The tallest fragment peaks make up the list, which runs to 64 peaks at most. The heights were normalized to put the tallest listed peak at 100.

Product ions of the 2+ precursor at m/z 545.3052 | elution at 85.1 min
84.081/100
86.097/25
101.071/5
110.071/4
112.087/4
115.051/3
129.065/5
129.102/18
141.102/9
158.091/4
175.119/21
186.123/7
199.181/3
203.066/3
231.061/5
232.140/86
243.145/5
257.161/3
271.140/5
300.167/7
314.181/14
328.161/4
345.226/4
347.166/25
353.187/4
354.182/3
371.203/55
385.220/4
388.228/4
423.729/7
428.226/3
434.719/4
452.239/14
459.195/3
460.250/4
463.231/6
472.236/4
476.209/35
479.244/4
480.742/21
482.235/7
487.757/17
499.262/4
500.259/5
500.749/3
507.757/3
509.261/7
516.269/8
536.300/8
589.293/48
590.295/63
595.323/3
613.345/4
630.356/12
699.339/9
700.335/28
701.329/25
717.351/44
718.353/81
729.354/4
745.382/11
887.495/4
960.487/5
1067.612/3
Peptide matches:
1) LQM(ox)LKDLGR, high
Chemical formula: C46H84N14O14S; Theoretical neutral mass: 1088.6012 Da; Mass error: -4.9 ppm; Share of listed intensity explained: 30%; Backbone bonds with an ion: 4 of 8; Protein: Uncharacterized protein YKR015C (YKR015C, P36111); Residues: 38-46; Neutral mass: 1088.596 Da; Residues the ladder does not order: L1-K5
Fragment matches: imm(K-NH3) = 84.081, imm(L/I) = 86.097, imm(Q) = 101.071, imm(R-NH3) = 112.087, y1-NH3 = 158.091, y1 = 175.119, y2 = 232.140, y3 = 345.226, y4 = 460.250, precursor-H2O^2 = 536.300, b5-NH3 = 613.345, b5 = 630.356, b6 = 745.382

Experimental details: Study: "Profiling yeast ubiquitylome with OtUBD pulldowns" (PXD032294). The sample material stems from Saccharomyces cerevisiae. The sample: material: whole cell lysate, affinity pulldown eluate; medium: YPD; time: mid-exponential phase. Digestion enzyme: trypsin. Recorded on Q Exactive.